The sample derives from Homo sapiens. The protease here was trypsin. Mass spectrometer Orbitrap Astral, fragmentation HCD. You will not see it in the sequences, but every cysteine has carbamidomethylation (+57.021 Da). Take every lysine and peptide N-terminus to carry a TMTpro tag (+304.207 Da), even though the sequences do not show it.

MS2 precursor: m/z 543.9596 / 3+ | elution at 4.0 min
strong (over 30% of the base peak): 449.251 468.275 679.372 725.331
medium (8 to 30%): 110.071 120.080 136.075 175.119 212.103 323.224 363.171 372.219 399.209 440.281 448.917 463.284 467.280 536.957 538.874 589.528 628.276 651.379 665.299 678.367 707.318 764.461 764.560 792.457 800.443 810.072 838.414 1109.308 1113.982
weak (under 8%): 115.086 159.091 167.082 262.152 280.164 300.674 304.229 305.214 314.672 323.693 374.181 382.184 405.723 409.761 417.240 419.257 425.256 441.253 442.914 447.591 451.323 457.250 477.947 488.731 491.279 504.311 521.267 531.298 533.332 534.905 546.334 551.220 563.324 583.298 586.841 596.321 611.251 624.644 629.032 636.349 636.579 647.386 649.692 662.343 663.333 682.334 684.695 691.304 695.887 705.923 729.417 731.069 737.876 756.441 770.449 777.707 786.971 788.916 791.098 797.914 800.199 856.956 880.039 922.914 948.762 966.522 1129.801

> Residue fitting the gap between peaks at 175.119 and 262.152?
Observed difference: 87.033. Matching residue: serine (S). Residue mass: 87.032.

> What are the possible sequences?
#1 YPNILPNDHSR, almost certain

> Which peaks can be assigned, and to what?
175.119: y1 +R, 262.152: y2 +S, 399.209: y3 +H, 628.276: y5 +ND, 725.331: y6 +P, 363.171: y6^2, 838.414: y7 +L, 468.275: b1 +Y, 679.372: b3 +PN, 792.457: b4 +I, 382.184: y3-17, 611.251: y5-17, 707.318: y6-18, 662.343: b3-17, 440.281: a1, 651.379: a3, 764.461: a4, 212.103: int(PN), 551.220: int(PNDHS), 110.071: imm. H, 136.075: imm. Y, 305.214: whole tag

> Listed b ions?
b1, b3 and b4.

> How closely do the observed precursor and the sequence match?
The error is -1.6 ppm, given a calculated m/z of 543.9605.

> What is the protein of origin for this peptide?
Receptor-type tyrosine-protein phosphatase epsilon (PTPRE, P23469), residues 165 to 175.